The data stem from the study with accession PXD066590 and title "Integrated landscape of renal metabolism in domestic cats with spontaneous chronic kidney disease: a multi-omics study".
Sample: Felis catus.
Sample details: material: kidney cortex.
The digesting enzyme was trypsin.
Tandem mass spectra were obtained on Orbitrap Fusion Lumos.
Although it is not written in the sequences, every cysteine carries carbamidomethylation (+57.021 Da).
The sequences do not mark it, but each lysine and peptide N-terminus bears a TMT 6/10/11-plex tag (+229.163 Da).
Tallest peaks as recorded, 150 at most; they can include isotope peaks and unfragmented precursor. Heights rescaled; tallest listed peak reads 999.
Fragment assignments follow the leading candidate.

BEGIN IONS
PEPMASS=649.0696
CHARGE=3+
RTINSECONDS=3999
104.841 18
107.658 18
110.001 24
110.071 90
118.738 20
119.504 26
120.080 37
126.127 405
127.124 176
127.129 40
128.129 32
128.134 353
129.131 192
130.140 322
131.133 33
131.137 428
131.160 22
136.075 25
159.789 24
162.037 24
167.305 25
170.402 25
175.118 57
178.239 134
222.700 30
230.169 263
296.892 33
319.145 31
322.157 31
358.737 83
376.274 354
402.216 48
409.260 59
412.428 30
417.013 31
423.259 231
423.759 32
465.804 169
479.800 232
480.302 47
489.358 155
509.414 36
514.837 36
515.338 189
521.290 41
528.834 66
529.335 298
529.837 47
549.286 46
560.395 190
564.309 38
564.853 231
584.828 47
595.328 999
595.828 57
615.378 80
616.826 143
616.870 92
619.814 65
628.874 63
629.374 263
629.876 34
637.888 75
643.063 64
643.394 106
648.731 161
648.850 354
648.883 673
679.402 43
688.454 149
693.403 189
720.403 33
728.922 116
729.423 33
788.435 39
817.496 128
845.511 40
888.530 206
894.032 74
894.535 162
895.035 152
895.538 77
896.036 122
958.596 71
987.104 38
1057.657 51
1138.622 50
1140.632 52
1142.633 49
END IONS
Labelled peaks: y_1 +K at 376.27, y_2 +I at 489.36, y_3 +A at 560.40, y_4 +Q at 688.45, y_5 +E at 817.50, y_6 +A at 888.53, b_2++ +KE at 358.74, b_3 +E at 845.51, b_3++ at 423.26, b_4 +L at 958.60, b_4++ at 479.80, b_5 +V at 1057.66, b_5++ at 529.34, b_6++ +A at 564.85, b_7++ +E at 629.37, b_8++ +Q at 693.40, b_9++ +A at 728.92, b_9-NH3++ at 720.40, precursor-H2O+++ at 643.06, precursor-NH3+++ at 643.39, intact tag at 230.17, reporter ion at 126.13, reporter ion at 127.12, reporter ion at 127.13, reporter ion at 128.13, reporter ion at 128.13, reporter ion at 129.13, reporter ion at 130.14, reporter ion at 131.13, reporter ion at 131.14, b_3++ isotope at 423.76, b_4++ isotope at 480.30, b_5++ isotope at 529.84, b_7++ isotope at 629.88, b_9++ isotope at 729.42
Likeliest peptide: KEELVAEQAIK 80%; else KEELVAEQALK 20%
Leucine and isoleucine cannot be told apart here.
Measured neutral mass: 1944.187 Da